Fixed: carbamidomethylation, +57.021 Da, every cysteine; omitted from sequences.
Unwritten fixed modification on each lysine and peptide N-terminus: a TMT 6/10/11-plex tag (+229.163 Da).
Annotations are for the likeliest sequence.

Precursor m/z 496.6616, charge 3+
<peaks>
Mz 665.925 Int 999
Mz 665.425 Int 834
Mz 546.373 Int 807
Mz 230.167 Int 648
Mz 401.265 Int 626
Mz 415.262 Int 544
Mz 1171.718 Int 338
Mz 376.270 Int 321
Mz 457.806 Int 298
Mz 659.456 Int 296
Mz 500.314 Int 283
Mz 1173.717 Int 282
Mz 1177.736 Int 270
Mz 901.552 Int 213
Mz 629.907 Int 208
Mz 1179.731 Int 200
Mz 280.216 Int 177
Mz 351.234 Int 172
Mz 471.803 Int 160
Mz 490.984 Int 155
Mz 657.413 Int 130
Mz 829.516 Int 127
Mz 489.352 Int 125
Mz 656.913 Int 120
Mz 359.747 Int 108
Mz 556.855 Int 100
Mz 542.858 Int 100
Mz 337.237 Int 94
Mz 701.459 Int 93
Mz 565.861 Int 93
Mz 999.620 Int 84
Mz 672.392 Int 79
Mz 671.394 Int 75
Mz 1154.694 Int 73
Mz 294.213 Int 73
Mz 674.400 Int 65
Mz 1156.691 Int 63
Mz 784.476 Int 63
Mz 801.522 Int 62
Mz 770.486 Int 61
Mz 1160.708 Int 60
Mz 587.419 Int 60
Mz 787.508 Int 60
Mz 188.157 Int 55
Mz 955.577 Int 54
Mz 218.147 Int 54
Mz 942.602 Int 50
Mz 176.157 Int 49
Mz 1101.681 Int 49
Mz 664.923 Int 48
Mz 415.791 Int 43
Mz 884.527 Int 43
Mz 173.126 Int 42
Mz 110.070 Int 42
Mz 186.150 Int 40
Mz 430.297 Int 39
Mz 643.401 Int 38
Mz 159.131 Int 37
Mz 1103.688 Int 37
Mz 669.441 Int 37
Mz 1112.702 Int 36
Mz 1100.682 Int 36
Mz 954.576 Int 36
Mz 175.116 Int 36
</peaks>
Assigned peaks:
546.373 y3
230.167 intact tag
415.262 b3^2
376.270 y1
659.456 y4
500.314 b5^2
901.552 y6
351.234 b2^2
471.803 b4^2
490.984 parent-NH3^3
829.516 b3
489.352 y2
556.855 b6^2
701.459 b2
999.620 b5
294.213 b1^2
801.522 a3
770.486 y5-NH3
587.419 b1
787.508 y5
942.602 b4
884.527 y6-NH3
1112.702 b6
Leading candidate: KNQIGLK - confident
Formula: C59[13C]12H125N14[15N]3O16; Calculated mass: 1486.9804 Da; Error: -11.7 ppm; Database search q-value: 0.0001; Protein's organism: Mus musculus; Precursor neutral mass: 1486.963 Da; Order taken from the database: none

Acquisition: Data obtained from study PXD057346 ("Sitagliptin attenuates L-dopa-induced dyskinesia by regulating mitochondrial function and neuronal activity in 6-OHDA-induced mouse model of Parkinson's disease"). Biological source: Mus musculus. Sample conditions: run type: fraction series; material: striatum; mixed conditions: vehicle + L-dopa and sitagliptin + L-dopa; fraction: fraction 01. Peptides were generated by digestion with trypsin. The mass spectrometer used was Orbitrap Exploris 240, with HCD as the fragmentation method.